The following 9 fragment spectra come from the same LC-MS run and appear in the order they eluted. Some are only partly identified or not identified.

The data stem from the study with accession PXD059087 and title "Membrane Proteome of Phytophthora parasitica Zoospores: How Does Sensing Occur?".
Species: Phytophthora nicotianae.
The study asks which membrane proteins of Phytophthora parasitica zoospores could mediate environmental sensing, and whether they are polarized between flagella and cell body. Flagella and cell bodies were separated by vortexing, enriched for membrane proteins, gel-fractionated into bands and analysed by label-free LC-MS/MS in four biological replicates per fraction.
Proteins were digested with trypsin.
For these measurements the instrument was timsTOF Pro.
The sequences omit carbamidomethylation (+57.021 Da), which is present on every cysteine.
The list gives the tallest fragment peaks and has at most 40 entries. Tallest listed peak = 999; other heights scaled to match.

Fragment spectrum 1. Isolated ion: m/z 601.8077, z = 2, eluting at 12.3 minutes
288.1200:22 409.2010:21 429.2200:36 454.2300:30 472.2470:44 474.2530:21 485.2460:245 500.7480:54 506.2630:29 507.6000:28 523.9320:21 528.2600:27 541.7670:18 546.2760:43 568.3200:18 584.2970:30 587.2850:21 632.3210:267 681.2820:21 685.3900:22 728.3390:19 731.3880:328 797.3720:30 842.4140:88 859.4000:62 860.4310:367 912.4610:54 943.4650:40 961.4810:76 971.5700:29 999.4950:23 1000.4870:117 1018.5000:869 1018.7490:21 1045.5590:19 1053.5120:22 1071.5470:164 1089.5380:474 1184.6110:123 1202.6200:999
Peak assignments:
ion	m/z
parent	1202.6200
y10	1018.5000
y11	1089.5380
y8	860.4310
y7	731.3880
y6	632.3210
y5	485.2460
y10-18	1000.4870
y8-18	842.4140
y9	961.4810
y10-18^2+	500.7480
b9	912.4610
b5	472.2470
y9-18	943.4650
b5-18	454.2300
b10	999.4950
int GTQ(deam)	288.1200
Match: LAGTQ(deam)VFGHSGK
ID confidence: 90%
Explained intensity: 83%

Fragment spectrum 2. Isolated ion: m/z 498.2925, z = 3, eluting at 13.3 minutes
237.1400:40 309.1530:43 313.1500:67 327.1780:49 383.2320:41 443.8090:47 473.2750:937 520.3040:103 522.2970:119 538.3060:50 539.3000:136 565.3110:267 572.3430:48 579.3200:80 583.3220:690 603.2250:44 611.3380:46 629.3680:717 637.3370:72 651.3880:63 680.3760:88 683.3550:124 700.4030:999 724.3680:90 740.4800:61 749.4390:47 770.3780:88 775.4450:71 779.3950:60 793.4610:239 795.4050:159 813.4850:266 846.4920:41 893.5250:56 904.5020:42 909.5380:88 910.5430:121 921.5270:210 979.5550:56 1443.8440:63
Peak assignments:
ion	m/z
y8	700.4030
y5	473.2750
y7	629.3680
b6	583.3220
b6-18	565.3110
y9	813.4850
b8	793.4610
b10	921.5270
y10	910.5430
b7	680.3760
b13-17^2+	579.3200
b8-18	775.4450
int PNT	313.1500
a10	893.5250
y6	572.3430
b10-17	904.5020
int TPLA	383.2320
b9-18	846.4920
y5^2+	237.1400
Match: AAKPNTPLAGVPGTAK
ID confidence: 90%
Explained intensity: 76% | Termini: one end was not made by the enzyme

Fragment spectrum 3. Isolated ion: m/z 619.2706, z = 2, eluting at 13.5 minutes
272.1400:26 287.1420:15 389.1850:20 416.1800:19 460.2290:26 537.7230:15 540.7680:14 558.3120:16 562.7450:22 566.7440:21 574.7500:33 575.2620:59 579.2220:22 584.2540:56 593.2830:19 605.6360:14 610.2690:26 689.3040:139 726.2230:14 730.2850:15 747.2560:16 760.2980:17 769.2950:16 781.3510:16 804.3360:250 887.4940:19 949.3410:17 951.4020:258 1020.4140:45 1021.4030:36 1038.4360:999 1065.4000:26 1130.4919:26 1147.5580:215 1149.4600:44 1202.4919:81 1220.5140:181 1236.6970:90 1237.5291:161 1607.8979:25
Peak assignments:
ion	m/z
y9	1038.4360
y8	951.4020
y7	804.3360
parent	1237.5291
y6	689.3040
y9-18	1020.4140
y10-17	1149.4600
y9-17	1021.4030
y10-18^2+	574.7500
parent-18^2+	610.2690
y4	460.2290
b7-18	760.2980
b9-17	949.3410
Match: AQSFDDNGMPR
ID confidence: 95%
Explained intensity: 66% | Termini: one end was not made by the enzyme

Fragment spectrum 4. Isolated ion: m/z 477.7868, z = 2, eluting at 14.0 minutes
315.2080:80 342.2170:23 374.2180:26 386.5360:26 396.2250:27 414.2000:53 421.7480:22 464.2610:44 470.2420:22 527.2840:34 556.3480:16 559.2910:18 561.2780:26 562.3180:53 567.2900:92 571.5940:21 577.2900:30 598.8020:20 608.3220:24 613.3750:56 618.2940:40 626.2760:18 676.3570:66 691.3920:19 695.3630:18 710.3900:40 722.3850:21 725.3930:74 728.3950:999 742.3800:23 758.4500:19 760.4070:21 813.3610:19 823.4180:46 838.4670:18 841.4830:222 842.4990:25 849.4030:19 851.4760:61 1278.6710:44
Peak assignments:
ion	m/z
y7	728.3950
y8	841.4830
y3	315.2080
y6	613.3750
int IN(deam)GQ	414.2000
b5	527.2840
int GQIP	396.2250
y5	556.3480
Match: IIN(deam)GQIPAK
ID confidence: 99%
Explained intensity: 59%

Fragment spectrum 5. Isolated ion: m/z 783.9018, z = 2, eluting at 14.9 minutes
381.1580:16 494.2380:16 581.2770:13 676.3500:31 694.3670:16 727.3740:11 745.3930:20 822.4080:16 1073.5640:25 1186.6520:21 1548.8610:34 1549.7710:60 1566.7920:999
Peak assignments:
ion	m/z
parent	1566.7920
b7-18	676.3500
y11	1073.5640
y12	1186.6520
y8	745.3930
b8	822.4080
b5	494.2380
b7	694.3670
b4	381.1580
b6	581.2770
Match: GGHELSLQN(deam)GNAGAIK
ID confidence: 70%
Also possible: GGHELSLQNGN(deam)AGAIK, 10%; something else, 20%
The doubt is over which residue is modified.
From protein: superoxide dismutase (L914_01718, W2JQN7)

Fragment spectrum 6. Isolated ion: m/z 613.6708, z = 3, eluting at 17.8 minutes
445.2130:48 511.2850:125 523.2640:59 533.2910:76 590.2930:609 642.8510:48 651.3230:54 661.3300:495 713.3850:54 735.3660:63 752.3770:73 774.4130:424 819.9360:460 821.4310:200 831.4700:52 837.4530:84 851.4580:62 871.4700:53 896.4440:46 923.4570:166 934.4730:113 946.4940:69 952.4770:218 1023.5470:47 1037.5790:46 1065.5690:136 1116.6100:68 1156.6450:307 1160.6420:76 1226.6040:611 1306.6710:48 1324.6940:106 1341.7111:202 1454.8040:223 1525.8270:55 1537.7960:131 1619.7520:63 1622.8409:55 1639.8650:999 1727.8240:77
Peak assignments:
ion	m/z
y6	590.2930
y7	661.3300
y16^2+	819.9360
y8	774.4130
b9	952.4770
b10	1065.5690
y15	1537.7960
b9-18	934.4730
y13	1324.6940
b10^2+	533.2910
b11-18	1160.6420
y11	1116.6100
y4-17	445.2130
y13-18	1306.6710
a10	1037.5790
Match: TVTNVAHQTIIAGAESAR
ID confidence: 90%
Explained intensity: 44%

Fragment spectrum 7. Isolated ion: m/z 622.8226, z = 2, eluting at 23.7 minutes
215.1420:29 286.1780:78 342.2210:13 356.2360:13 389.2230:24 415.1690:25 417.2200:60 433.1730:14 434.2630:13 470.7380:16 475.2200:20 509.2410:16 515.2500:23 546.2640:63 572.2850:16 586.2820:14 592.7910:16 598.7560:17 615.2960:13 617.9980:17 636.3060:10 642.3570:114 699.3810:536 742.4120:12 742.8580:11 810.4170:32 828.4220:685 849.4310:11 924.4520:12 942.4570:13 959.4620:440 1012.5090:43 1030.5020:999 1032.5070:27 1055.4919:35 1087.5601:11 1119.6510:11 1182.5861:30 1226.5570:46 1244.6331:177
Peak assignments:
ion	m/z
y10	1030.5020
y8	828.4220
y7	699.3810
y9	959.4620
parent	1244.6331
y6	642.3570
b3	286.1780
b5	546.2640
b4	417.2200
y8-18	810.4170
b2	215.1420
a4	389.2230
y11^2+	572.2850
Match: TIAMEGTD(-h2o)GLVR
ID confidence: 50%
Also possible: TIAMEGT(-h2o)DGLVR, 35%; something else, 15%
The doubt is over which residue is modified.
From protein: ATP synthase subunit beta (AM587_10013144, W2GK80)

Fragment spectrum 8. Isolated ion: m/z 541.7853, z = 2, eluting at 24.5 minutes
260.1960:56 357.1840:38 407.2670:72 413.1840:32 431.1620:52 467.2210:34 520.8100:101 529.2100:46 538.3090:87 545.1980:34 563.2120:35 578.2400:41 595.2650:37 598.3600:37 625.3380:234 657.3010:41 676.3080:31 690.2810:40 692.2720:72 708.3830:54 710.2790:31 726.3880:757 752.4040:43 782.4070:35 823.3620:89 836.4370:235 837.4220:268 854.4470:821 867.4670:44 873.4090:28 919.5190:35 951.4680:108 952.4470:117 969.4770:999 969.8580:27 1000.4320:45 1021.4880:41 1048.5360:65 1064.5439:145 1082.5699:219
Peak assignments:
ion	m/z
y8	969.4770
y7	854.4470
y6	726.3880
y7-17	837.4220
y7-18	836.4370
y5	625.3380
y8-17	952.4470
y8-18	951.4680
b7	823.3620
y4	538.3090
y3	407.2670
y2	260.1960
y6-18	708.3830
b3	357.1840
b6	676.3080
Match: LN(deam)QTSMFIK
ID confidence: 99%
Explained intensity: 74%

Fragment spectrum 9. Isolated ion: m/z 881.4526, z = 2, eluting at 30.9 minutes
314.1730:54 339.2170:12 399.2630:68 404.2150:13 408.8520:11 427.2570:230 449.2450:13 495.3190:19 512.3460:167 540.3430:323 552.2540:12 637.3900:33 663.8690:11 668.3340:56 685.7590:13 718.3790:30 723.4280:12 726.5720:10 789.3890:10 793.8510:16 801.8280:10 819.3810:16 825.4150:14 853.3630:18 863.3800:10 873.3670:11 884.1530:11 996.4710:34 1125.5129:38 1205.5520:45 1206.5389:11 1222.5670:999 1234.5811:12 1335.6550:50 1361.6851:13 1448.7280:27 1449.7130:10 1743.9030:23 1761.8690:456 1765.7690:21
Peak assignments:
ion	m/z
y10	1222.5670
b5	540.3430
b4	427.2570
a5	512.3460
a4	399.2630
y11^2+	668.3340
b3	314.1730
y11	1335.6550
y10-17	1205.5520
y9	1125.5129
y8	996.4710
b6	637.3900
y6	718.3790
y12	1448.7280
y3	404.2150
y13^2+	789.3890
Match: LAELLPEDYSNLQQ(deam)K
ID confidence: 50%
Also possible: LAELLPEDYSNLQ(deam)QK, 45%
The doubt is over which residue is modified.